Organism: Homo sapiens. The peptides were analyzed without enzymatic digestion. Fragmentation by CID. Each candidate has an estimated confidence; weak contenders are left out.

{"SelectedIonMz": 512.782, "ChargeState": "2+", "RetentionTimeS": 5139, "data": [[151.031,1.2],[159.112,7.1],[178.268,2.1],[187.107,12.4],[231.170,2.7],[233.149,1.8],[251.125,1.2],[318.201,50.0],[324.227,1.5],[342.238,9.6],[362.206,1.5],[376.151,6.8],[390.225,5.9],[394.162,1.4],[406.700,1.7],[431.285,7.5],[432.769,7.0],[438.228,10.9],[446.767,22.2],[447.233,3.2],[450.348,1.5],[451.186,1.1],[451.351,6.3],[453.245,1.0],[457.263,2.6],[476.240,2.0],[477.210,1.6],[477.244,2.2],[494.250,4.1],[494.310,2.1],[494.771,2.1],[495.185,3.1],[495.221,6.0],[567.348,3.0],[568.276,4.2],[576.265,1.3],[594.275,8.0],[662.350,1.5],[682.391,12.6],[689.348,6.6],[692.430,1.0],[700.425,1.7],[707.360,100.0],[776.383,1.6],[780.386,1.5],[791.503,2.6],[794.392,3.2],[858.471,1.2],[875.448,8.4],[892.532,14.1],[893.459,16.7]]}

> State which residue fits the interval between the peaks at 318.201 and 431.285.
Observed difference: 113.084. Matching residue: leucine or isoleucine (L/I). Residue mass: 113.084.

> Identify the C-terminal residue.
L/I = leucine or isoleucine.

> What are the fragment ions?
231.170 is y2 +VI, 318.201 is y3 +S, 431.285 is y4 +L, 394.162 is b3 +TYE, 594.275 is b5 +VT, 707.360 is b6 +L, 794.392 is b7 +S, 893.459 is b8 +V, 376.151 is b3-H2O, 576.265 is b5-H2O, 689.348 is b6-H2O, 776.383 is b7-H2O, 875.448 is b8-H2O, 159.112 is int SV-CO, 187.107 is int SV

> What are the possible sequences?
TYEVTLSVI
P(correct): 0.90
Competing matches: none
Likely co-fragmented peptide: VPIFPQPLI/2 at m/z 512.32, with 342.238 is y3, 567.348 is y5, 682.391 is b6, 892.532 is b8